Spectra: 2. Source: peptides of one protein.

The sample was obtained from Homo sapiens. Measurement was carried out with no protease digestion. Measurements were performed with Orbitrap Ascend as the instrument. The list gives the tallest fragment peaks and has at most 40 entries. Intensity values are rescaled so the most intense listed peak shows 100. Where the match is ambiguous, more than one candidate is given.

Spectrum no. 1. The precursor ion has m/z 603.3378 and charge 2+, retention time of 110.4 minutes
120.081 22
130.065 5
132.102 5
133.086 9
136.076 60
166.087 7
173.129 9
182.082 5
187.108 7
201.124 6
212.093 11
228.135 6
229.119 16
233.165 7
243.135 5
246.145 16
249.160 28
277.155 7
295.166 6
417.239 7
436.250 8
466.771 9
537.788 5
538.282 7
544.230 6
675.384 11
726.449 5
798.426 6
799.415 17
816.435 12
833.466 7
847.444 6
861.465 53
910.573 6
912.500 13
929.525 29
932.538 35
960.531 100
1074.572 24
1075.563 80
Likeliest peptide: YLLREWVNL - confident, 99%
Peaks accounted for:
- y(1), 132.102
- Y immonium, 136.076
- y(2)-H2O, 228.135
- y(2)-NH3, 229.119
- y(2), 246.145
- a(2), 249.160
- b(2), 277.155
- b(8)++, 537.788
- b(5), 675.384
- y(6)-H2O, 798.426
- y(6)-NH3, 799.415
- y(6), 816.435
- a(6), 833.466
- b(6), 861.465
- y(7)-NH3, 912.500
- y(7), 929.525
- a(7), 932.538
- b(7), 960.531
- b(8), 1074.572

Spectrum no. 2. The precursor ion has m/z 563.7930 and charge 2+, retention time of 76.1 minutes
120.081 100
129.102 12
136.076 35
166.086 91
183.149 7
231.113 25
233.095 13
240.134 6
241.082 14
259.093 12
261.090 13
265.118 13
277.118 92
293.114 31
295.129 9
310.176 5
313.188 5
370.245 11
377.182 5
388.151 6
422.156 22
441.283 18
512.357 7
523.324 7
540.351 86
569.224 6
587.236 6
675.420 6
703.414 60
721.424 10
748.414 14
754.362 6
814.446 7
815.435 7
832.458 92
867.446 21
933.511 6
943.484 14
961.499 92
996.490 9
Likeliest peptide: KQLAVYEEF - confident, 99%
Peaks accounted for:
- F immonium, 120.081
- Y immonium, 136.076
- y(1), 166.086
- b(2)-NH3, 240.134
- int(EE-H2O), 241.082
- int(EE), 259.093
- int(YE-CO), 265.118
- y(2)-H2O, 277.118
- int(YE), 293.114
- y(2), 295.129
- int(QLA), 313.188
- b(3), 370.245
- int(YEE), 422.156
- b(4), 441.283
- a(5), 512.357
- b(5)-NH3, 523.324
- b(5), 540.351
- y(4)-H2O, 569.224
- y(4), 587.236
- a(6), 675.420
- b(6), 703.414
- b(7)-H2O, 814.446
- b(7)-NH3, 815.435
- b(7), 832.458
- a(8), 933.511
- b(8)-H2O, 943.484
- b(8), 961.499

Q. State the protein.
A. CCR4-NOT transcription complex subunit 1 (CNOT1, A5YKK6).